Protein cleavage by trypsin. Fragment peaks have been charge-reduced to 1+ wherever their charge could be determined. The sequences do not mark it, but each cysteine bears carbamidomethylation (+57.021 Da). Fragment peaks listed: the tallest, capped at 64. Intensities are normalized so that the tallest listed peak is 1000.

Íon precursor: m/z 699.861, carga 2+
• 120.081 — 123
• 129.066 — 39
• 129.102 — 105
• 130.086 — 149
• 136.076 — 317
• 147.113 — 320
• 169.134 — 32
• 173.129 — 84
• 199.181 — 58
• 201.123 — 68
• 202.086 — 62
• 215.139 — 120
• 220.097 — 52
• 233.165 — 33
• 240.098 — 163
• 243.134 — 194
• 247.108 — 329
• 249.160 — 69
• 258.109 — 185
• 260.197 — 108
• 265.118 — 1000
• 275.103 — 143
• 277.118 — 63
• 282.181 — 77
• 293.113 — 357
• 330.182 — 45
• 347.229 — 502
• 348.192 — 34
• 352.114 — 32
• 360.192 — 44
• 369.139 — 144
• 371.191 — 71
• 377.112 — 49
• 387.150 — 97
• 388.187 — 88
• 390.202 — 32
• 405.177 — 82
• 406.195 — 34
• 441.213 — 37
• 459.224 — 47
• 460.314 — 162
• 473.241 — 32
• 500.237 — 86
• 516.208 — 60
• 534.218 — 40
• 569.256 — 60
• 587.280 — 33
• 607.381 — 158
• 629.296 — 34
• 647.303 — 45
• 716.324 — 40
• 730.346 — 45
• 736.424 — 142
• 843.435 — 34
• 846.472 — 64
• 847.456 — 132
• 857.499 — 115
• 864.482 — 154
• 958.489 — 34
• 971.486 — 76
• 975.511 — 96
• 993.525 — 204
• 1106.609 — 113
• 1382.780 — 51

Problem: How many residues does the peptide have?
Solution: The peptide is 11 residues long.

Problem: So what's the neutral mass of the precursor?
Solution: 1397.707 Da, which is the difference m/z − 1.00728 multiplied by 2.

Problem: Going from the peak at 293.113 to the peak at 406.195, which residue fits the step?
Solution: With a residue mass of 113.084, leucine or isoleucine (L/I) matches the gap of 113.082.

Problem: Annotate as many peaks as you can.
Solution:
- 147.11: y1
- 260.20: y2
- 347.23: y3
- 460.31: y4
- 607.38: y5
- 736.42: y6
- 864.48: y7
- 993.53: y8
- 1106.61: y9
- 293.11: b2
- 406.20: b3
- 129.10: y1-H2O
- 130.09: y1-NH3
- 846.47: y7-H2O
- 847.46: y7-NH3
- 975.51: y8-H2O
- 275.10: b2-H2O
- 388.19: b3-H2O
- 265.12: a2
- 173.13: int. IS-CO
- 201.12: int. IS
- 215.14: int. LE-CO
- 240.10: int. EQ-H2O
- 243.13: int. LE
- 258.11: int. EQ
- 277.12: int. EF
- 330.18: int. FIS-H2O
- 348.19: int. FIS
- 369.14: int. EQE-H2O
- 371.19: int. LEQ
- 387.15: int. EQE
- 390.20: int. EFI
- 405.18: int. QEF
- 500.24: int. LEQE
- 534.22: int. EQEF
- 120.08: imm. F
- 136.08: imm. Y

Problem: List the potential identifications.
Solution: EYLEQEFISIK
How sure: 0.99
Other possibilities: none in contention

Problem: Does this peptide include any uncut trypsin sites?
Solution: It has none.